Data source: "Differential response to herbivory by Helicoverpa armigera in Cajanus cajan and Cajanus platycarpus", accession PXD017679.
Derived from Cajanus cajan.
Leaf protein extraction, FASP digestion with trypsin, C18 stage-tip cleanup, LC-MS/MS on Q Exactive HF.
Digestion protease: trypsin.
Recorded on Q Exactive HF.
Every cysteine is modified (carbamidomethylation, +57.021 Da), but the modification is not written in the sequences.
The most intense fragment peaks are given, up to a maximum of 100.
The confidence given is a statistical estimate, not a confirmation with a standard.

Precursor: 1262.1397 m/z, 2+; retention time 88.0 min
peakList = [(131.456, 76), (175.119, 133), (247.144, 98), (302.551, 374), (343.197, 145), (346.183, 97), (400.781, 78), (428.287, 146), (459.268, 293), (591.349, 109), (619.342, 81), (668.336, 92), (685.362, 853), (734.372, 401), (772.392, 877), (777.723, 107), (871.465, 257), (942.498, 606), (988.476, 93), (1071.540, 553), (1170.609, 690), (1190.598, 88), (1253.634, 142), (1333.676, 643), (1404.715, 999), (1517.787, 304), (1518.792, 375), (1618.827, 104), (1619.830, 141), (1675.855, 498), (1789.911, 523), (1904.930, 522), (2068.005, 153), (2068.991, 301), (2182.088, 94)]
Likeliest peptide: KVDLYDNGTIAYVEAVSPELGNR 99%
Modifications: none
Monoisotopic mass: 2522.2653 Da
Precursor error: -0.2 ppm
Cleavages seen: 18 of 22
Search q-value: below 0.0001
From protein: AAA+ ATPase domain-containing protein (KK1_027962, A0A151S648)
Taxon: Cajanus cajan
Precursor neutral mass: 2522.265 Da
Peak identities: 175.119: y1, 343.197: b3, 346.183: y3, 459.268: y4, 591.349: a5, 619.342: b5, 668.336: y6-NH3, 685.362: y6, 734.372: b6, 772.392: y7, 871.465: y8, 942.498: y9, 988.476: b9-H2O, 1071.540: y10, 1170.609: y11, 1190.598: b11, 1253.634: parent-NH3++, 1333.676: y12, 1404.715: y13, 1517.787: y14, 1518.792: y14 isotope, 1618.827: y15, 1619.830: y15 isotope, 1675.855: y16, 1789.911: y17, 1904.930: y18, 2068.005: y19, 2068.991: y19 isotope